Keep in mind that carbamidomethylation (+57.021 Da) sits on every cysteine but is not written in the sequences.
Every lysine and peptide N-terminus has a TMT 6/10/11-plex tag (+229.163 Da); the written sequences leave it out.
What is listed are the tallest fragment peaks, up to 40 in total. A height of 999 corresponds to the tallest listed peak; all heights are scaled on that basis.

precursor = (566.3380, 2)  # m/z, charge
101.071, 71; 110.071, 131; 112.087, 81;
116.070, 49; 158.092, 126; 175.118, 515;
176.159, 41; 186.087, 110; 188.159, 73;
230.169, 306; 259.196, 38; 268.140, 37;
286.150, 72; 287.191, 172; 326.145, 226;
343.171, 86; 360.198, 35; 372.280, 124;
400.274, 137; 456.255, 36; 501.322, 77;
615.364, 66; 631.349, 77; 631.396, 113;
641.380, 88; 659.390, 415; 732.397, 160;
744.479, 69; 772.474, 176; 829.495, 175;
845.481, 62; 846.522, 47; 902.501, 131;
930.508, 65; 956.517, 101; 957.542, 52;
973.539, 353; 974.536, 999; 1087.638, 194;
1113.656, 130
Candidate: GITGTLGQR, probability 0.99
Modified residues: only the fixed ones; Formula: C45[13C]4H87N14[15N]O15; Precursor mass error: +0.3 ppm; Share of listed intensity explained: 55%; Backbone bonds with an ion: 7 of 8; Protein match: Uncharacterized protein (NEMVEDRAFT_v1g204742, A7S046); Protein positions: 823-831; Species: Nematostella vectensis; Cleavage: one end was not made by the enzyme; Order taken from the database: G4-T5
Matched peaks:
101.071: imm(Q)
112.087: imm(R-17)
158.092: y1-17
175.118: y1
186.087: int GQ
230.169: whole tag
259.196: a1
286.150: y2-17
287.191: b1
343.171: y3-17
360.198: y3
372.280: a2
400.274: b2
456.255: y4-17
501.322: b3
631.349: y6
631.396: a5
641.380: b5-18
659.390: b5
732.397: y7
744.479: a6
772.474: b6
829.495: b7
845.481: y8

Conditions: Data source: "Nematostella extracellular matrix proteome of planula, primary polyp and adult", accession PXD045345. Organism of origin: Nematostella vectensis. Sample details: material: decellularized mesoglea (extracellular matrix). Proteins were cut into peptides with trypsin. The instrument in this experiment was Q Exactive.